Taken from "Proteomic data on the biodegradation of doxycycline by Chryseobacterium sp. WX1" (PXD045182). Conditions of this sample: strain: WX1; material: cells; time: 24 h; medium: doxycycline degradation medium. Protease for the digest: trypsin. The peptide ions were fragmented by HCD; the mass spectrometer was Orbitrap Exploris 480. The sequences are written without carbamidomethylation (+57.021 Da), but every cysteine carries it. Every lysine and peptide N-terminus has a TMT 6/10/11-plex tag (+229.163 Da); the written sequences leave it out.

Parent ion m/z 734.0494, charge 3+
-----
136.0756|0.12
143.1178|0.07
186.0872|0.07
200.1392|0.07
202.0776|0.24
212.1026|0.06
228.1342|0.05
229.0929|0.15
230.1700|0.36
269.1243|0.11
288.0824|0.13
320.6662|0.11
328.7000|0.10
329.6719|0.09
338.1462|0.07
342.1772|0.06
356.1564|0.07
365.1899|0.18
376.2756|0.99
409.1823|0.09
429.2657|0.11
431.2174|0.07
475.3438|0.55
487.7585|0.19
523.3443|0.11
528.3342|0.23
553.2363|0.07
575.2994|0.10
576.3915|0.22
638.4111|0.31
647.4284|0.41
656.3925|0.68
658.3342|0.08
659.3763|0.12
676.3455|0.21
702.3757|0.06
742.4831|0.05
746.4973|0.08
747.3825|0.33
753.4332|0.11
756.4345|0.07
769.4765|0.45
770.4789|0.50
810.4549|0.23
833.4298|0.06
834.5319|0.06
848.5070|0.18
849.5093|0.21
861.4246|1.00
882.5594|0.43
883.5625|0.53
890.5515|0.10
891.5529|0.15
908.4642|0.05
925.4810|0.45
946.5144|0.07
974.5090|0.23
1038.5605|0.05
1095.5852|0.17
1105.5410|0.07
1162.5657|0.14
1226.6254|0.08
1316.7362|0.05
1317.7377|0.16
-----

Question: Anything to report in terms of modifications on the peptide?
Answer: Yes, specifically deamidation on N12.

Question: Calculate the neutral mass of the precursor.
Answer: 2199.126 Da [(m/z − 1.00728) × 3].

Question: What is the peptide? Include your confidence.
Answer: SGNSTANIMGLN(deam)GDYVK [99%]

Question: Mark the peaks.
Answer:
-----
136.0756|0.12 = immonium Y
143.1178|0.07 = ?
186.0872|0.07 = internal AN
200.1392|0.07 = internal NI-CO
202.0776|0.24 = ?
212.1026|0.06 = ?
228.1342|0.05 = internal NI
229.0929|0.15 = ?
230.1700|0.36 = intact tag
269.1243|0.11 = ?
288.0824|0.13 = internal N(deam)GD
320.6662|0.11 = ?
328.7000|0.10 = ?
329.6719|0.09 = ?
338.1462|0.07 = ?
342.1772|0.06 = ?
356.1564|0.07 = ?
365.1899|0.18 = ?
376.2756|0.99 = y_1
409.1823|0.09 = ?
429.2657|0.11 = ?
431.2174|0.07 = ?
475.3438|0.55 = y_2
487.7585|0.19 = ?
523.3443|0.11 = ?
528.3342|0.23 = ?
553.2363|0.07 = ?
575.2994|0.10 = b_4
576.3915|0.22 = ?
638.4111|0.31 = y_3
647.4284|0.41 = ?
656.3925|0.68 = ?
658.3342|0.08 = b_5-H2O
659.3763|0.12 = ?
676.3455|0.21 = b_5
702.3757|0.06 = ?
742.4831|0.05 = ?
746.4973|0.08 = ?
747.3825|0.33 = b_6
753.4332|0.11 = y_4
756.4345|0.07 = ?
769.4765|0.45 = ?
770.4789|0.50 = ?
810.4549|0.23 = y_5
833.4298|0.06 = a_7
834.5319|0.06 = ?
848.5070|0.18 = ?
849.5093|0.21 = ?
861.4246|1.00 = b_7
882.5594|0.43 = ?
883.5625|0.53 = ?
890.5515|0.10 = ?
891.5529|0.15 = ?
908.4642|0.05 = ?
925.4810|0.45 = y_6
946.5144|0.07 = a_8
974.5090|0.23 = b_8
1038.5605|0.05 = y_7
1095.5852|0.17 = y_8
1105.5410|0.07 = b_9
1162.5657|0.14 = b_10
1226.6254|0.08 = y_9
1316.7362|0.05 = ?
1317.7377|0.16 = ?
-----